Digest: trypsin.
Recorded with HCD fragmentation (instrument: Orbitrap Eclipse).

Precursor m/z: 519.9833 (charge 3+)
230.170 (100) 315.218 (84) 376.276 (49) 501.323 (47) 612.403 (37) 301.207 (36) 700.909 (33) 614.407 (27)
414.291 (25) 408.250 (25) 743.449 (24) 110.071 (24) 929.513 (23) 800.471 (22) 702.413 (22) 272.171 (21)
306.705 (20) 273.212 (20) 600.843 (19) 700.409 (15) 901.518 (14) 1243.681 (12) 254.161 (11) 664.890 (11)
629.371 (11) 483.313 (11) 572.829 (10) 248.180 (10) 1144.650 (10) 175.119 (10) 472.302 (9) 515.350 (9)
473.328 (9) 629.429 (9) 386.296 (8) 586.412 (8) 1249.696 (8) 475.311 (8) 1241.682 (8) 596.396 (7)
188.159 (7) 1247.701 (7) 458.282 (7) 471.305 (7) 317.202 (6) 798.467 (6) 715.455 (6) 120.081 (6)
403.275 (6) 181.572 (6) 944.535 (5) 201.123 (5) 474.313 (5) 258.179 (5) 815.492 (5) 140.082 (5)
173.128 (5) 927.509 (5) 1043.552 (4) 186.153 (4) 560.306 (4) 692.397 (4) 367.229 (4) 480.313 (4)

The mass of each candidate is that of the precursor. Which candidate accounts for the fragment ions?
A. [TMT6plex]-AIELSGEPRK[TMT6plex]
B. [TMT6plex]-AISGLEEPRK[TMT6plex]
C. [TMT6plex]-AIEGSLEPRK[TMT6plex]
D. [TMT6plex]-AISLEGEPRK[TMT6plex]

Option D: [TMT6plex]-AISLEGEPRK[TMT6plex]. Totals of matched b and y ions: 13 for A, 11 for B, 10 for C and 16 for D.

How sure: 0.99
Marked peaks: 376.276 = y1; 629.429 = y3; 315.218 = y3 2+; 815.492 = y5; 408.250 = y5 2+; 944.535 = y6; 1144.650 = y8; 572.829 = y8 2+; 629.371 = y9 2+; 301.207 = b1; 414.291 = b2; 501.323 = b3; 614.407 = b4; 743.449 = b5; 800.471 = b6; 929.513 = b7; 515.350 = y2-NH3; 258.179 = y2-NH3 2+; 612.403 = y3-NH3; 306.705 = y3-NH3 2+; 798.467 = y5-NH3; 927.509 = y6-NH3; 483.313 = b3-H2O; 596.396 = b4-H2O; 273.212 = a1; 386.296 = a2; 473.328 = a3; 586.412 = a4; 715.455 = a5; 901.518 = a7; 173.128 = int(IS-CO); 201.123 = int(IS); 254.161 = int(PR); 230.170 = cleaved tag